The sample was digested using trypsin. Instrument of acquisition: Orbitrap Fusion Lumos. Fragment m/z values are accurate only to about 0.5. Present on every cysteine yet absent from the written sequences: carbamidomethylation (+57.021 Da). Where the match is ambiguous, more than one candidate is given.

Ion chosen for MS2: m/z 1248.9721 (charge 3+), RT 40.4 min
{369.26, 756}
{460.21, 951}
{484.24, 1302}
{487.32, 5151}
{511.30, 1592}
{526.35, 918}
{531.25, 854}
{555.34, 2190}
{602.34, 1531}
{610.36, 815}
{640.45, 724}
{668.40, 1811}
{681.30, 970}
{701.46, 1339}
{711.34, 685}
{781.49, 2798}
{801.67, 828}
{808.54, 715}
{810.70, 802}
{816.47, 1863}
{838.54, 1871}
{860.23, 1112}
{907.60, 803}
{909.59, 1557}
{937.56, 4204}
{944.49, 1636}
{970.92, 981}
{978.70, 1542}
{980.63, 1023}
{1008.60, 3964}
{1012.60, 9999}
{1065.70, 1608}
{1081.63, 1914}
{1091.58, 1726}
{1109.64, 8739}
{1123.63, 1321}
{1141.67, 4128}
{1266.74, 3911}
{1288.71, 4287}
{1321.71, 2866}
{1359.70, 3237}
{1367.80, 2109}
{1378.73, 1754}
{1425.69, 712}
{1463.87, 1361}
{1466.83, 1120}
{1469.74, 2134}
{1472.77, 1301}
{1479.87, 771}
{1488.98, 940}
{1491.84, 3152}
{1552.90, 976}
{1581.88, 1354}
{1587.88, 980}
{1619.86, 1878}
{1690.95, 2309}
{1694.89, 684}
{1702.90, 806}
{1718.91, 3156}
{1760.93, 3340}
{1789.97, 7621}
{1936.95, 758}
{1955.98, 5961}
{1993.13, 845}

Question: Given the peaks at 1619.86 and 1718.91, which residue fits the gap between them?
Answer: The residue mass of valine (V) is 99.07, which matches the gap of 99.05.

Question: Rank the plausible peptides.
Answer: RDAPDLLGVATPDGLQVAPVGDDLAFEPVDVDPVGSK, 99%

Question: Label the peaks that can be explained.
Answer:
- y5+, 487.32
- b5+, 555.34
- y6+, 602.34
- a6+, 640.45
- b6+, 668.40
- y7+, 701.46
- b7+, 781.49
- b16++, 810.70
- y8+, 816.47
- b8+, 838.54
- b17++, 860.23
- a9+, 909.59
- b9+, 937.56
- b19++, 944.49
- y19++, 978.70
- a10+, 980.63
- b10+, 1008.60
- y10+, 1012.60
- a11+, 1081.63
- b11-H2O+, 1091.58
- b11+, 1109.64
- y11-H2O+, 1123.63
- y11+, 1141.67
- y12+, 1288.71
- b13+, 1321.71
- y13+, 1359.70
- b14+, 1378.73
- a15+, 1463.87
- y14+, 1472.77
- b15+, 1491.84
- y15+, 1587.88
- b16+, 1619.86
- a17+, 1690.95
- y16+, 1702.90
- b17+, 1718.91
- b18+, 1789.97
- y19+, 1955.98

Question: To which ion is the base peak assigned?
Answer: m/z 1012.60 is assigned as y10+, that is, the last 10 residues (PVDVDPVGSK), charge 1+.

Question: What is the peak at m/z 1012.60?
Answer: The peak at m/z 1012.60 belongs to y10+, i.e. the last 10 residues (PVDVDPVGSK), charge 1+.

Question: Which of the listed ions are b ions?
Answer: b5, b6, b7, b8, b9, b10, b11, b13, b14, b15, b16, b17, b18 and b19.